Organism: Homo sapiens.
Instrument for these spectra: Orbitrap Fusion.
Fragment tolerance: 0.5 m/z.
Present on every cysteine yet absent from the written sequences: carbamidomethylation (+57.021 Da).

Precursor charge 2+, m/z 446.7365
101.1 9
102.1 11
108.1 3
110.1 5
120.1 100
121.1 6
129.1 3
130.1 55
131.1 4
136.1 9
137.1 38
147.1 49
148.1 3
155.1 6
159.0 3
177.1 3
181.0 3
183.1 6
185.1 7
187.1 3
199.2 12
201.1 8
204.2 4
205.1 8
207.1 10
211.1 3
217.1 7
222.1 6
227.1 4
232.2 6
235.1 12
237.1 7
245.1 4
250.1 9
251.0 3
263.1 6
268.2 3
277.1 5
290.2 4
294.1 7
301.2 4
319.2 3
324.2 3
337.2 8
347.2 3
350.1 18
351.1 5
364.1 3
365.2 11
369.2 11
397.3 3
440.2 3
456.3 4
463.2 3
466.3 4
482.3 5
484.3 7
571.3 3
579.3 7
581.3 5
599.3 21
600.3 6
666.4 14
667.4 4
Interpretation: K[Label:13C(6)15N(2)]LSFDFQ
Match confidence: confident
Modifications: a heavy SILAC label on K1; Elemental formula: C36[13C]6H61N7[15N]2O12; Monoisotopic mass: 891.4582 Da; Error: +0.3 ppm; Matched intensity: 39%; Protein match: Tryptophan--tRNA ligase, cytoplasmic (WARS1, P23381); Location: 465-471; Species: Homo sapiens
Peak assignments: 120.1 -> imm(F), 147.1 -> y1, 599.3 -> b5, 250.1 -> b2, 337.2 -> b3, 484.3 -> b4, 294.1 -> y2, 232.2 -> b2-18, 222.1 -> a2, 600.3 -> b5+i, 581.3 -> b5-18, 277.1 -> y2-17, 466.3 -> b4-18, 319.2 -> b3-18, 129.1 -> y1-18